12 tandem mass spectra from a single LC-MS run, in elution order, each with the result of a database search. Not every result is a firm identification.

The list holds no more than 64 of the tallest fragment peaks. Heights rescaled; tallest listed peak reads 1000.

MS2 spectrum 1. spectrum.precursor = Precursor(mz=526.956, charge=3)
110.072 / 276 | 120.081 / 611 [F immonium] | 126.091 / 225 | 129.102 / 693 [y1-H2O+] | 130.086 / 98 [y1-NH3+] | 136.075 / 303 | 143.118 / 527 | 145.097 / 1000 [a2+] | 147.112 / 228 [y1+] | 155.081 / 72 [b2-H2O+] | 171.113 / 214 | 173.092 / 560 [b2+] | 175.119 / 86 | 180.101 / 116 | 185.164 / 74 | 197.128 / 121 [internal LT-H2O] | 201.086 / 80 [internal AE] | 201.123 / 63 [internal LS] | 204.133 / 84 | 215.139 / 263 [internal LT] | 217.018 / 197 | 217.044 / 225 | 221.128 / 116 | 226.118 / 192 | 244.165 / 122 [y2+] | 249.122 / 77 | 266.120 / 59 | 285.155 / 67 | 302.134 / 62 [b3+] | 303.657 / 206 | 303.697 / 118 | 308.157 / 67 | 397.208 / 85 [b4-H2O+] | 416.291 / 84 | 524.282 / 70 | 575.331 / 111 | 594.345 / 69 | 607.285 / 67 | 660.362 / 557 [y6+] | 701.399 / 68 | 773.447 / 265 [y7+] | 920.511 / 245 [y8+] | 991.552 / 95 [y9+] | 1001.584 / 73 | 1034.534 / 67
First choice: TAELTAAFLSSNKPK at M+1
Reliability: near certain
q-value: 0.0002

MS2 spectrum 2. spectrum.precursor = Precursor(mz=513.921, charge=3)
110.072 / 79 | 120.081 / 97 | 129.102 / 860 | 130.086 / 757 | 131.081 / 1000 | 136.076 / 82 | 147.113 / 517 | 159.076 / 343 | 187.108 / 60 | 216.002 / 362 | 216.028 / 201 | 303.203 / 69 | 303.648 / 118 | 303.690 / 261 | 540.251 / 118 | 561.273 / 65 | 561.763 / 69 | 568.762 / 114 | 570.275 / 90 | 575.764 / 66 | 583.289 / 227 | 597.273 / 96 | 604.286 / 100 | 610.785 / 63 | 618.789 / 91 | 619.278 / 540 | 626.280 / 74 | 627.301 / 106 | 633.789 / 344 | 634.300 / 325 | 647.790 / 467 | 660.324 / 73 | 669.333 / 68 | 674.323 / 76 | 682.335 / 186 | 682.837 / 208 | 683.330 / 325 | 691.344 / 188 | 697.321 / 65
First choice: no confident match

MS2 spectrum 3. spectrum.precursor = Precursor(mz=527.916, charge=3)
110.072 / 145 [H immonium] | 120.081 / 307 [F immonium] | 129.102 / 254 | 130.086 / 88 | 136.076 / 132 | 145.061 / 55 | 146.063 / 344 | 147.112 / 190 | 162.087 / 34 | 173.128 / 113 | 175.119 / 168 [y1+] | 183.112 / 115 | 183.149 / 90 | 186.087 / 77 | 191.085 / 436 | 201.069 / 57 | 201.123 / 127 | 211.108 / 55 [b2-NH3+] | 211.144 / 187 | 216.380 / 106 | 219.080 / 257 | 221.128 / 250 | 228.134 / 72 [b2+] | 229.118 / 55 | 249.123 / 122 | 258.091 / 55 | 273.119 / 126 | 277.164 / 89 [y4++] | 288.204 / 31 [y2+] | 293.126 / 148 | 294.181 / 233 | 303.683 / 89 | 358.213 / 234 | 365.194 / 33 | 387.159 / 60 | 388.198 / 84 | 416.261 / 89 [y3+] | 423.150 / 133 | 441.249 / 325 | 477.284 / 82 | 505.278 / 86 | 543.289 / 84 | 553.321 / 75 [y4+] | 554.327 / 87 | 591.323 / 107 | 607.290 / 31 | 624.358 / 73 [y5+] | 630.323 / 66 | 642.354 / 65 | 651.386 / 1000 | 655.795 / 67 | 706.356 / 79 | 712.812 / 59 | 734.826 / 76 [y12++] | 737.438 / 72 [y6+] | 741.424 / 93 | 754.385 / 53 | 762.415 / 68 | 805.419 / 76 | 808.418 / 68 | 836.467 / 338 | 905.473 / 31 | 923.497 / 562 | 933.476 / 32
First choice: LNFTSEDLAHQIR + a calcium ion in place of two protons (+37.947 Da) (site open)
Reliability: toss-up

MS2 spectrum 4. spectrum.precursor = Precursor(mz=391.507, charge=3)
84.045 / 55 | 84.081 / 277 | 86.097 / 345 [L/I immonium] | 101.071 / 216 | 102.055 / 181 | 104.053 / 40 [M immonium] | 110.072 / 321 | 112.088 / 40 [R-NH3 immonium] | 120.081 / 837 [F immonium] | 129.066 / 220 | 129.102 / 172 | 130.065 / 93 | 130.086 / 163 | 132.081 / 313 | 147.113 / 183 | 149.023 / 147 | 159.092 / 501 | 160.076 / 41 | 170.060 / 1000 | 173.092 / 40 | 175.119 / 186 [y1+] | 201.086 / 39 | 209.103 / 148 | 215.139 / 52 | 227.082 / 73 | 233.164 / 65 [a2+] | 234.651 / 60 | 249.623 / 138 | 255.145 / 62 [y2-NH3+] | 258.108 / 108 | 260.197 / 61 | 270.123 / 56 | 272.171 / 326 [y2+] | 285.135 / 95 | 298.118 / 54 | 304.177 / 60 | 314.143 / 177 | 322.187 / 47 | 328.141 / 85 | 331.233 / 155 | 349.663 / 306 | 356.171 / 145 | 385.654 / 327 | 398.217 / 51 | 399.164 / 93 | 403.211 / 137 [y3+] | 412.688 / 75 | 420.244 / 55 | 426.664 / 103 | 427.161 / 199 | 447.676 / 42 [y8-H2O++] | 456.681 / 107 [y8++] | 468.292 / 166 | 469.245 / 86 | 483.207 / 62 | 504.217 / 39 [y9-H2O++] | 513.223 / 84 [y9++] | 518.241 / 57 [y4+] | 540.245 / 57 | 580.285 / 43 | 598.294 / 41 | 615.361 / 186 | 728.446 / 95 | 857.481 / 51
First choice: FLGGIEDMPR + a calcium ion in place of two protons (+37.947 Da) (site open)
Reliability: likely

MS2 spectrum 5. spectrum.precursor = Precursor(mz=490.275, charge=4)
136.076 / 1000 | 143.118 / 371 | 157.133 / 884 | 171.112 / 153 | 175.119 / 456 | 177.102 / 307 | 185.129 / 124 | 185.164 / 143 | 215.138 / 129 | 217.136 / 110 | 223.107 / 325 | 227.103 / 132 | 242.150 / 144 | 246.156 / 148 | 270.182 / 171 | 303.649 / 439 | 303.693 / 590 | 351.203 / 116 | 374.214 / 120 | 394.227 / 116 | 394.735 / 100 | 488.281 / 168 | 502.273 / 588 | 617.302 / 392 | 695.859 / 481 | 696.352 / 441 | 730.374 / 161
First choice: unknown

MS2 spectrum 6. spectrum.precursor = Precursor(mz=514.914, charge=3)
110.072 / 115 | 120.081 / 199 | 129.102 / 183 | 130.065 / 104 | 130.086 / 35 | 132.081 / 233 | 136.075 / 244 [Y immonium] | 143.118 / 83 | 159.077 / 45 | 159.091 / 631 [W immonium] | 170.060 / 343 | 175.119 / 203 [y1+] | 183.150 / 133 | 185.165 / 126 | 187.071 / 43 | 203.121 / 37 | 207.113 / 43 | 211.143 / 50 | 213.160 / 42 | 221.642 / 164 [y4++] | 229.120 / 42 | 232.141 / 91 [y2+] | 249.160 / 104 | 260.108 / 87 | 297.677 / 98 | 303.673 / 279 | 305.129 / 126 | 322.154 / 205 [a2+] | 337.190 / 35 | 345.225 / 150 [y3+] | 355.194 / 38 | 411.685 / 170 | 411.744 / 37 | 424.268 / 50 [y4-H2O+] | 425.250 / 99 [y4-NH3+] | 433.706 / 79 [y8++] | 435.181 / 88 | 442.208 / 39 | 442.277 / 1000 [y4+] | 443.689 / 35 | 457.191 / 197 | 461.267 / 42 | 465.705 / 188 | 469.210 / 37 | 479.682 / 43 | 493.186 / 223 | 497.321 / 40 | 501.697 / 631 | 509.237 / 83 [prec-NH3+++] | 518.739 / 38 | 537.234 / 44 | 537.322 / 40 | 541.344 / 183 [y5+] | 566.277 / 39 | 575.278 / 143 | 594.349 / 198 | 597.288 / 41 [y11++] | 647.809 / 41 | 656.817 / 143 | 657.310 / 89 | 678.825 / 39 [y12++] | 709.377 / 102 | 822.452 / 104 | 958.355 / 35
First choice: WYIVDATDVPLGR, carrying a calcium ion in place of two protons (+37.947 Da) at an undetermined site
Reliability: very likely

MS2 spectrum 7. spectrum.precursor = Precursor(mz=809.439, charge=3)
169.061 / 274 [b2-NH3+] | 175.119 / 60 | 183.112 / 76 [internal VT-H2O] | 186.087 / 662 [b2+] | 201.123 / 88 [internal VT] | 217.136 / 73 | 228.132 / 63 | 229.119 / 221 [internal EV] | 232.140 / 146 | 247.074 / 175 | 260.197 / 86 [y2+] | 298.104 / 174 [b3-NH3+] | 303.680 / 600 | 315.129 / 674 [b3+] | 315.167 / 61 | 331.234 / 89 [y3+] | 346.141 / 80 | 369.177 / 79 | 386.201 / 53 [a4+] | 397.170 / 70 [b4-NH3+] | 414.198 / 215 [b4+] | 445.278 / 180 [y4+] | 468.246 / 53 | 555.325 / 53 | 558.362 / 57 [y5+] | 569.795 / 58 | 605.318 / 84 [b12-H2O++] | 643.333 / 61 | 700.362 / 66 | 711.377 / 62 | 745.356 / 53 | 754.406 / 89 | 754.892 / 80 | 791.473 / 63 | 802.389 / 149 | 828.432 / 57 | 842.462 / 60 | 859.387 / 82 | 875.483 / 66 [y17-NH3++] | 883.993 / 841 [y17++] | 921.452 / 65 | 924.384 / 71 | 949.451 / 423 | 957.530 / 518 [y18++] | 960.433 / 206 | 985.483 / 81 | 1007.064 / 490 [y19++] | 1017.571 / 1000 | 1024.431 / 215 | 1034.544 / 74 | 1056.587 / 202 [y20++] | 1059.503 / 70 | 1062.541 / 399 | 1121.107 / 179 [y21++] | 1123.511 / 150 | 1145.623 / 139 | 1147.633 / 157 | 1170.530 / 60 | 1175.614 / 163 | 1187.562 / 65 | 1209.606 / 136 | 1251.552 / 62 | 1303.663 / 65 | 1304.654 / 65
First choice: GQEVVFPGVTRGEQLEAAINALK
Reliability: very likely
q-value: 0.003

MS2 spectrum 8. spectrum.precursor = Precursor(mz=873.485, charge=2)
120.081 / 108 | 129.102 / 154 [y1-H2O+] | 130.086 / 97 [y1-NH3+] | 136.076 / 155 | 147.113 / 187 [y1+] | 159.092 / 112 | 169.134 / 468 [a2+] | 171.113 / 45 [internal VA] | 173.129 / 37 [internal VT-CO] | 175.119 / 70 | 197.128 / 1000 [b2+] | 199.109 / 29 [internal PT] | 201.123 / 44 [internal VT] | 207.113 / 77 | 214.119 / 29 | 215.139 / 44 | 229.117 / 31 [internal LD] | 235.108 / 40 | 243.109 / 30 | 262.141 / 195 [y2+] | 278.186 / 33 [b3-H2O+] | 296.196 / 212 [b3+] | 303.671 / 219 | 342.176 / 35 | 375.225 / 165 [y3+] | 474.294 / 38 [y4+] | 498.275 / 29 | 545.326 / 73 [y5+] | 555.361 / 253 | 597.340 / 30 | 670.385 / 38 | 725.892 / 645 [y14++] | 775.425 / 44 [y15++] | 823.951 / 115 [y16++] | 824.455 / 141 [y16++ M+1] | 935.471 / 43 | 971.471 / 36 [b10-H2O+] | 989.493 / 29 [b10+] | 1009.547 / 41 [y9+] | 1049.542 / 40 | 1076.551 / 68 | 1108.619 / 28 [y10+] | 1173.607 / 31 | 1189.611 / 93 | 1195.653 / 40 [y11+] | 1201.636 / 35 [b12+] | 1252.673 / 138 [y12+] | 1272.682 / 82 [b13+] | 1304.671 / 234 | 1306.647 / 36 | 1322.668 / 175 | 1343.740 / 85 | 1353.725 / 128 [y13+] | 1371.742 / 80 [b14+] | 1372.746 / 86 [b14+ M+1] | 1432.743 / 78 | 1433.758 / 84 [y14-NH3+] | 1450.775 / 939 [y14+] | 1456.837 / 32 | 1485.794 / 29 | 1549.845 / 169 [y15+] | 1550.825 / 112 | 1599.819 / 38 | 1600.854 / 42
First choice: VPVPTGSVTELVAVLDK, carrying a sodium ion in place of a proton (+21.982 Da) at an undetermined site
Reliability: very likely

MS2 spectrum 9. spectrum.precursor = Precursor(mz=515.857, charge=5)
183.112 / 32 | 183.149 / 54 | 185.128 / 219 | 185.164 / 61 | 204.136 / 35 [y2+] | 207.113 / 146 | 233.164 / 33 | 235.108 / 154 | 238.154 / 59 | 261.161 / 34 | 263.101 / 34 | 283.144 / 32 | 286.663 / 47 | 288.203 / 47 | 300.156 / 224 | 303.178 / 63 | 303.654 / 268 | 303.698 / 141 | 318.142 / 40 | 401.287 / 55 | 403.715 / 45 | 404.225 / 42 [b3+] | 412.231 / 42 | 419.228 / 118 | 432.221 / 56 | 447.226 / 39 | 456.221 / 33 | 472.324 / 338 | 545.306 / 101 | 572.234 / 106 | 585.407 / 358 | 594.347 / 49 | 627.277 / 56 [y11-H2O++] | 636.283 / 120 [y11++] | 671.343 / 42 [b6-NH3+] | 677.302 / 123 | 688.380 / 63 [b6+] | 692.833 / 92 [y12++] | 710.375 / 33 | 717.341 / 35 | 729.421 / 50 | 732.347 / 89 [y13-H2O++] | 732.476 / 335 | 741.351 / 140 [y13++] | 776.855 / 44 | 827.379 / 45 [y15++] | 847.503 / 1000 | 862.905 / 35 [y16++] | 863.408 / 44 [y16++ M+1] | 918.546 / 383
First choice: FKQVNAYATAPLFYSVGDTLFGK with a calcium ion in place of two protons (+37.947 Da); the site is not settled
Reliability: toss-up

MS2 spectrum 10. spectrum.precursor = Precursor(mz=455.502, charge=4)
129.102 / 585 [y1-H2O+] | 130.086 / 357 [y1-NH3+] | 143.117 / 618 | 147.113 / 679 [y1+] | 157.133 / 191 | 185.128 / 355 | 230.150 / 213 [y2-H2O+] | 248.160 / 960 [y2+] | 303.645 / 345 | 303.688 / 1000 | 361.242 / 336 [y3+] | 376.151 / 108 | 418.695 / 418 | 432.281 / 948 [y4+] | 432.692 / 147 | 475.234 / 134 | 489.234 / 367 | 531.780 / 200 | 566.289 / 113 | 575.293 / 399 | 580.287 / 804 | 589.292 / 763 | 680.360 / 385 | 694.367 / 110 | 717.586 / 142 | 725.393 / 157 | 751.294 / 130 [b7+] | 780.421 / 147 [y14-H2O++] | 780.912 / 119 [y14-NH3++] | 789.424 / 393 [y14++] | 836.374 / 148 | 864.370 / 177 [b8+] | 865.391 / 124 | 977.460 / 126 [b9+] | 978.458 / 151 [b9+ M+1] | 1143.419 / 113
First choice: AGIEVENIIISPLALTK and a calcium ion in place of two protons (+37.947 Da), position not fixed by the fragments
Reliability: very likely

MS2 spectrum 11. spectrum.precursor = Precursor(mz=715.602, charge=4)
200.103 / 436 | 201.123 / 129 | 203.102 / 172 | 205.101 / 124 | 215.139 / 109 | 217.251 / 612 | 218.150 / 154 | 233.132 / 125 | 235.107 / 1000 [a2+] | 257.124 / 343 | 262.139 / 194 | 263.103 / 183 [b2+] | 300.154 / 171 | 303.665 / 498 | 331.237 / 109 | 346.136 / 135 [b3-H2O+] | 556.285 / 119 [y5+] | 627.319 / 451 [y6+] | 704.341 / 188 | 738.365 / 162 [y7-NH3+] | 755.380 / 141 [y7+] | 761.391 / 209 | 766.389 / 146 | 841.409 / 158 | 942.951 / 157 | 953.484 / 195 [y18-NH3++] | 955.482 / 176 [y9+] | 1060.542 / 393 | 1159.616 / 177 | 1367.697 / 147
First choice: DFTENTDIVYGVHAVIESLQANTGHK at M+1
Reliability: long shot
Lower-ranked matches: DFTEN(deam)TDIVYGVHAVIESLQANTGHK (long shot)

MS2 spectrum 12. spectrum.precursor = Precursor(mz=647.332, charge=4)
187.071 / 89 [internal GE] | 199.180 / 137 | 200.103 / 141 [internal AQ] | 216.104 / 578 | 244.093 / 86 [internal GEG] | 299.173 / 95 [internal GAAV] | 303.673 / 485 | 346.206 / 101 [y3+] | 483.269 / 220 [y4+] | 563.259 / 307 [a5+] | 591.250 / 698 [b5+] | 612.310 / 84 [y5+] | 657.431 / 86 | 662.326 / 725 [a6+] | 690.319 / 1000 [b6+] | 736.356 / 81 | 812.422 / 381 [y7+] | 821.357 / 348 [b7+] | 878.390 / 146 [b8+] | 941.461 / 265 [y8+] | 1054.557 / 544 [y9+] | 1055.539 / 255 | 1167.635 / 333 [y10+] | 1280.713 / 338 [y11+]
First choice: DRN(deam)GFVMGEGAAVLILESLEHAQK at M+1
Reliability: very likely

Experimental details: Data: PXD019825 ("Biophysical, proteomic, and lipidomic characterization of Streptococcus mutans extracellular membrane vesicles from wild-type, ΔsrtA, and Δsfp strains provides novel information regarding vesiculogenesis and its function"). The biological material was derived from Streptococcus mutans serotype C. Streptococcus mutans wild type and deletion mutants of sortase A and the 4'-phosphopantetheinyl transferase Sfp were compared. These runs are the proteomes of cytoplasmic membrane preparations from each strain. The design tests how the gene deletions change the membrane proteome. Recorded for this sample: material: cytoplasmic membrane; medium: Terleckyj defined medium; genotype: wild type. Proteolysis: trypsin. Instrument for these spectra: Q Exactive HF.